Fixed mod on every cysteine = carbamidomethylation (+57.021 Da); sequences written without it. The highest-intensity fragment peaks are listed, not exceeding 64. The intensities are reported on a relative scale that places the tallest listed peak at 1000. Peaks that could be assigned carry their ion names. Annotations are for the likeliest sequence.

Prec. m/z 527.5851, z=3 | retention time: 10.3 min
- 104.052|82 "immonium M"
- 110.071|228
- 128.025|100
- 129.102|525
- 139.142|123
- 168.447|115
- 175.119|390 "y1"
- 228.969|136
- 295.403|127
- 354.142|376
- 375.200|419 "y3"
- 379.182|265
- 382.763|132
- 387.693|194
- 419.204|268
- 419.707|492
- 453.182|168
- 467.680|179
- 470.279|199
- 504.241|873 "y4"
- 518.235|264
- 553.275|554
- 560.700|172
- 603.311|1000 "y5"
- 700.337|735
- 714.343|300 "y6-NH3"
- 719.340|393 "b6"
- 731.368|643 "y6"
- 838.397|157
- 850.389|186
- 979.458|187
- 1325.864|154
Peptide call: VKESM(+15.99)QMQVEAER
Assignment confidence: 95%
Other candidates: nothing close
Modifications: oxidation on M5
Formula: C63H109N19O24S2
Calculated mass: 1579.7334 Da
Cleavages seen: 6 of 12
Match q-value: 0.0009
Protein's organism: Homo sapiens
Order taken from the database: V1-Q6, A11-E12

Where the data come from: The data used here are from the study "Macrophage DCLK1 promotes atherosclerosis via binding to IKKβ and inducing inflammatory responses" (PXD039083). Sample source (organism): Homo sapiens. Recorded for this sample: strain: HEK293T; material: cell lysate immunoprecipitate; genotype: Flag-DCLK1 overexpression; extract: co-immunoprecipitation. Digestion: trypsin. Mass spectrometer Q Exactive Plus, fragmentation HCD.